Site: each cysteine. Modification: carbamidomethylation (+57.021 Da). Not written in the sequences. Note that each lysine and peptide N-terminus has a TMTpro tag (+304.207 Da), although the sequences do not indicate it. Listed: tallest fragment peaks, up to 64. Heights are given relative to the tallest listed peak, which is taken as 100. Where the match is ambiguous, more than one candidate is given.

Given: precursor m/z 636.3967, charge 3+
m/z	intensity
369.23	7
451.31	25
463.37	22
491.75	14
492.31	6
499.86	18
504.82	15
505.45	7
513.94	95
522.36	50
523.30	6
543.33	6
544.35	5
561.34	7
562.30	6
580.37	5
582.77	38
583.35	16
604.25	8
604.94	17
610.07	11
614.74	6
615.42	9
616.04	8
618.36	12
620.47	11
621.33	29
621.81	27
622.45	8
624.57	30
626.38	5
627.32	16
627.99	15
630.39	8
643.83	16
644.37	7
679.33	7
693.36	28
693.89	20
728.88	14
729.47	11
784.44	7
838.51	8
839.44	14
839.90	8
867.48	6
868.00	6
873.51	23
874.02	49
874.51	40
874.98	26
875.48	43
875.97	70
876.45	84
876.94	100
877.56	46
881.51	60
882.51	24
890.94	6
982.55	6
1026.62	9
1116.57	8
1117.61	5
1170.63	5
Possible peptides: {"KTSTPYVAK": 0.99}
Modified residues: only the fixed ones; Calculated monoisotopic mass: 1906.1709 Da; Mass error: -1.4 ppm; Explained intensity: 34%; Source protein: Bromo adjacent homology domain-containing 1 protein (BAHD1, Q8TBE0); Taxon: Homo sapiens; Neutral mass: 1906.168 Da; Order taken from the database: none
Fragment annotation:
369.23	7	b1^2
451.31	25	y1
463.37	22	b3^2
491.75	14	y6^2
492.31	6	?
499.86	18	?
504.82	15	b4-H2O^2
505.45	7	?
513.94	95	b4^2
522.36	50	y2
523.30	6	y2 13C
543.33	6	?
544.35	5	?
561.34	7	?
562.30	6	?
580.37	5	?
582.77	38	?
583.35	16	?
604.25	8	?
604.94	17	?
610.07	11	?
614.74	6	?
615.42	9	?
616.04	8	?
618.36	12	?
620.47	11	?
621.33	29	y3
621.81	27	?
622.45	8	?
624.57	30	?
626.38	5	?
627.32	16	?
627.99	15	?
630.39	8	precursor-H2O^3
643.83	16	b6^2
644.37	7	?
679.33	7	?
693.36	28	b7^2
693.89	20	?
728.88	14	b8^2
729.47	11	?
784.44	7	y4
838.51	8	b2
839.44	14	?
839.90	8	?
867.48	6	?
868.00	6	?
873.51	23	?
874.02	49	?
874.51	40	?
874.98	26	?
875.48	43	?
875.97	70	?
876.45	84	?
876.94	100	?
877.56	46	?
881.51	60	y5
882.51	24	y5 13C
890.94	6	?
982.55	6	y6
1026.62	9	b4
1116.57	8	?
1117.61	5	?
1170.63	5	y8

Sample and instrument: Biological source: Homo sapiens. Proteolysis: trypsin. MS/MS fragmentation: CID. The fragment scans are low resolution (about ±0.5 m/z).